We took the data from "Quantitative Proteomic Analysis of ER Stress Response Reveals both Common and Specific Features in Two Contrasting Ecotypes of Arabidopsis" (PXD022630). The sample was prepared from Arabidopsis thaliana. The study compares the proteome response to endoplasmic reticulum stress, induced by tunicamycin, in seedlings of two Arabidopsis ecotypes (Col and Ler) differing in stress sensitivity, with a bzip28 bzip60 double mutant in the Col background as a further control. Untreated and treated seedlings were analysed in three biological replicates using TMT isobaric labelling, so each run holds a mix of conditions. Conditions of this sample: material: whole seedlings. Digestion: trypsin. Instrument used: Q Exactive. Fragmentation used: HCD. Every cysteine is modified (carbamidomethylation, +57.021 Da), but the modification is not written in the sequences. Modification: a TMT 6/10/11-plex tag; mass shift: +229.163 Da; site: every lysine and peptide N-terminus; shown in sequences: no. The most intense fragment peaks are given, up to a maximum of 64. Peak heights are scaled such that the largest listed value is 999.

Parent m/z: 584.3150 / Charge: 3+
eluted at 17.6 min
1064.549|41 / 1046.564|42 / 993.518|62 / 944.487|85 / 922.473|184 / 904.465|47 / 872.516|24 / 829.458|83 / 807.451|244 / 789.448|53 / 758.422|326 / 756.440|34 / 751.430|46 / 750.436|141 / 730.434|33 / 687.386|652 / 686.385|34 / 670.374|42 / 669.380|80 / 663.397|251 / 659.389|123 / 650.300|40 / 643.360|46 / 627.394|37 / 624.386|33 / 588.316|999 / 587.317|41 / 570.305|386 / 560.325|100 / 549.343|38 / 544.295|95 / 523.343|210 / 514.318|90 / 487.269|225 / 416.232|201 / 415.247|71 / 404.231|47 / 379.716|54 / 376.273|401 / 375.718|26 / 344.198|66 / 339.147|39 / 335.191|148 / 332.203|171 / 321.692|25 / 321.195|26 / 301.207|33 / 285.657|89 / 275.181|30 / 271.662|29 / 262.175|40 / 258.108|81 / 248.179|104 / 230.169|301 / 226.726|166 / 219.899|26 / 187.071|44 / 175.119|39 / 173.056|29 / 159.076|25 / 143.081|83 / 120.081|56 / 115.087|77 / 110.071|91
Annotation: 376.273 (y1), 523.343 (y2), 262.175 (y2²⁺), 663.397 (y4), 332.203 (y4²⁺), 750.436 (y5), 375.718 (y5²⁺), 807.451 (y6), 404.231 (y6²⁺), 922.473 (y7), 993.518 (y8), 1064.549 (y9), 301.207 (b1), 416.232 (b2), 487.269 (b3), 588.316 (b4), 687.386 (b5), 758.422 (b6), 829.458 (b7), 944.487 (b8), 789.448 (y6-H2O), 904.465 (y7-H2O), 570.305 (b4-H2O), 669.380 (b5-H2O), 560.325 (a4), 659.389 (a5), 730.434 (a6), 115.087 (int AA-CO), 143.081 (int AA), 159.076 (int DA-CO), 173.056 (int DG), 187.071 (int DA), 258.108 (int AAD), 120.081 (immonium F), 230.169 (whole tag), 670.374 (b5-H2O+i), 751.430 (y5+i)
Assignment: ADATVAADGSGT(-h2o)FK, about even; or ADATVAADGS(-h2o)GTFK, less likely
The fragments leave the site open.